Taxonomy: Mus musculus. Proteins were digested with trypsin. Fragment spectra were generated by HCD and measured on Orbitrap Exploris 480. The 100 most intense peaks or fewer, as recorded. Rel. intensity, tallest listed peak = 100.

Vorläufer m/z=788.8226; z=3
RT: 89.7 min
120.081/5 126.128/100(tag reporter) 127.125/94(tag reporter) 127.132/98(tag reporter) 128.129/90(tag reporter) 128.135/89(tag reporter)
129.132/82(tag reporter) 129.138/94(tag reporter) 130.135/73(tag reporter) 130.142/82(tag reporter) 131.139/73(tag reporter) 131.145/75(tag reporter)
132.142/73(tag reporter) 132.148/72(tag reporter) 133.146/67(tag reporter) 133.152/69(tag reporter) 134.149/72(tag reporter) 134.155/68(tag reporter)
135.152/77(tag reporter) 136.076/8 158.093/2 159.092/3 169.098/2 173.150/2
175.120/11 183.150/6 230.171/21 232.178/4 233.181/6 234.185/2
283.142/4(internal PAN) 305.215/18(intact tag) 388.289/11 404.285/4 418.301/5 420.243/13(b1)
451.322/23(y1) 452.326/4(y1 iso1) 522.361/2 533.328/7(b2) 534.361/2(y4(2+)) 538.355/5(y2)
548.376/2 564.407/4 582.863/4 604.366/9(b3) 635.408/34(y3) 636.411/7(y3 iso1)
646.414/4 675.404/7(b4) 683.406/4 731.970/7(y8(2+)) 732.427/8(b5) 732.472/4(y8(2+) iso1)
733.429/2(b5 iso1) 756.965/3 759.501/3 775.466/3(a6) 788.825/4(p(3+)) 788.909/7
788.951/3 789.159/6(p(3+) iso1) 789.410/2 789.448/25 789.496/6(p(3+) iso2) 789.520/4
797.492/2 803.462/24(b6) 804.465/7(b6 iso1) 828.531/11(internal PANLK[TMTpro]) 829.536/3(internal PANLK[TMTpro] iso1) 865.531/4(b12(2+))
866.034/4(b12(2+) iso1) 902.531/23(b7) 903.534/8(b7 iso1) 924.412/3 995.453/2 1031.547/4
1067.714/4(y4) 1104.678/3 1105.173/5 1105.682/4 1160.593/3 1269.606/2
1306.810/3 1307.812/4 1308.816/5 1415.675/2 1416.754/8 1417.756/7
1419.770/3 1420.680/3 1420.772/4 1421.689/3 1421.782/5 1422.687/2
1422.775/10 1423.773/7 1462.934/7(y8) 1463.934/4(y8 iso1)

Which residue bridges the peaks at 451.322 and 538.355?
The match is serine (S): gap 87.033, residue mass 87.032.

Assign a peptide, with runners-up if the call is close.
[TMTpro]-DLAAGAVPANLK[TMTpro]PSK[TMTpro]
Posterior probability: 0.99

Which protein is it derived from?
Microtubule-associated protein 1A (Map1a, Q9QYR6), residues 298 to 312.